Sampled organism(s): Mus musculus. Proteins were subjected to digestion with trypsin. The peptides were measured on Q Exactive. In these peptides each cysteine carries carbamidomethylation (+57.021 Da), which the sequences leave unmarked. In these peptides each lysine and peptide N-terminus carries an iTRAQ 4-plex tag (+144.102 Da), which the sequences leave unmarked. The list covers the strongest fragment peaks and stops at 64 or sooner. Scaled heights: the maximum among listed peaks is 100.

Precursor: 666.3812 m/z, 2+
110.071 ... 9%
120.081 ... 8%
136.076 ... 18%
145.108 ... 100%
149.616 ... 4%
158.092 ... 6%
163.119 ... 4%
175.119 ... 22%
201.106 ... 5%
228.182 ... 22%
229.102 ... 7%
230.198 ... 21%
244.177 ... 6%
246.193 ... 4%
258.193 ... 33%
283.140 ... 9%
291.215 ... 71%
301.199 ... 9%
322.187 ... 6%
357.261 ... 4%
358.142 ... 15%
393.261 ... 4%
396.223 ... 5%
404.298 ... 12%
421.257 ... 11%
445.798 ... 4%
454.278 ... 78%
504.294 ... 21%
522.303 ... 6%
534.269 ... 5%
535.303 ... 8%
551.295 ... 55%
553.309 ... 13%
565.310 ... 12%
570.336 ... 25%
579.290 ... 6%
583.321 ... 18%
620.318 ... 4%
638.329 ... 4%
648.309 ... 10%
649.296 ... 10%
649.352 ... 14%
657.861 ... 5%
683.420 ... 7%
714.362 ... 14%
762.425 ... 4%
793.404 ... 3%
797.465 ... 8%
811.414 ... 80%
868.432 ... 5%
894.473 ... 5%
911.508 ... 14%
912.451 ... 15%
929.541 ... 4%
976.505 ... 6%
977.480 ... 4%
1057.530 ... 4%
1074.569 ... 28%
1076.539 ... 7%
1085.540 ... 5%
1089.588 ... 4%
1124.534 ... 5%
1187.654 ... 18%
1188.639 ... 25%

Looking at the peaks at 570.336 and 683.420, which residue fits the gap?
The separation is 113.084, consistent with leucine or isoleucine (L/I) at residue mass 113.084.

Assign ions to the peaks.
ion	m/z
imm Y	136.076
whole tag	145.108
y1-17	158.092
y1	175.119
a1	230.198
b1	258.193
internal PAN	283.140
a2	393.261
internal NIPA	396.223
b2	421.257
b3	535.303
y5-17	553.309
y5	570.336
parent-17^2	657.861
y6	683.420
b5	762.425
y7	797.465
y8-17	894.473
y8	911.508
y9-17	1057.530
y9	1074.569

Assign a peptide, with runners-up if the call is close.
  IYNNIPANLR (confidence 99%)

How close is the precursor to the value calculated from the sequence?
The m/z should be 666.3812 in theory, so the error is -0.1 ppm.

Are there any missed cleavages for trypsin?
Missed sites: 0.

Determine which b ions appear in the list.
b1, b2, b3 and b5.

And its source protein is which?
ATP-dependent clpX-like chaperone, mitochondrial (Clpx, Q9JHS4), residues 202 to 211.